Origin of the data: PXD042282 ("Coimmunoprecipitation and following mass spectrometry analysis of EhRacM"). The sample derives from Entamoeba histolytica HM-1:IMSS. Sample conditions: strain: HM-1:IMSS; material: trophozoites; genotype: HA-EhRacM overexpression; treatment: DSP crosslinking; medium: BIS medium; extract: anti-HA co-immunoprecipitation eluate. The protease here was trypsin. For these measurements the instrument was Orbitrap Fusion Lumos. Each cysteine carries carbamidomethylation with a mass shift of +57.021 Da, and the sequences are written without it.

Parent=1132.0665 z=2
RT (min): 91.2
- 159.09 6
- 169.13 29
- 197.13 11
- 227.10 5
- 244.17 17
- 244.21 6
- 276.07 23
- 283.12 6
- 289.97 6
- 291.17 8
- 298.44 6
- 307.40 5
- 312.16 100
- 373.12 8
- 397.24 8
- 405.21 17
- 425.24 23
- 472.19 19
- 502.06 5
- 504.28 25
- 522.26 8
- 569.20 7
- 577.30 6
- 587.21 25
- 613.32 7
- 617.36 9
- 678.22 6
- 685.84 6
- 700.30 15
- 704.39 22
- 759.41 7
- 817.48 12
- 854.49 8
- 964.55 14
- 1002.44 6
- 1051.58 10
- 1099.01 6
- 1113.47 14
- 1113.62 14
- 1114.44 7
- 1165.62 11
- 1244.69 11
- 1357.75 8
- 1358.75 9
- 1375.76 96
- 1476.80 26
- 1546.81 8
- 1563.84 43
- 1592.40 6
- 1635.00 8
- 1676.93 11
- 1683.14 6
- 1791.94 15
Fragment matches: 291.17 -> y(3); 405.21 -> y(4); 504.28 -> y(5); 617.36 -> y(6); 704.39 -> y(7); 817.48 -> y(8); 964.55 -> y(9); 1051.58 -> y(10); 1165.62 -> y(11); 1375.76 -> y(13); 1476.80 -> y(14); 1563.84 -> y(15); 1676.93 -> y(16); 1791.94 -> y(17); 276.07 -> b(2); 373.12 -> b(3); 472.19 -> b(4); 587.21 -> b(5); 700.30 -> b(6); 1357.75 -> y(13)-H2O; 1546.81 -> y(15)-NH3; 569.20 -> b(5)-H2O; 169.13 -> int(PV-CO); 197.13 -> int(PV); 312.16 -> int(PVD); 425.24 -> int(PVDI); 613.32 -> int(PVDIST); 1358.75 -> y(13)-H2O isotope
Peptide: DCPVDISTPLNSFLSIVNSGK
Chance of being right: 99%
Lower-ranked matches: none
Elemental formula: C98H159N25O34S; Monoisotopic mass: 2262.1202 Da; Mass error: -0.8 ppm; Intensity explained: 76%; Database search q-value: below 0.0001; Protein match: Poly(A) polymerase (16.t00038, Q51D88); Position in protein: 396-416; Measured neutral mass: 2262.118 Da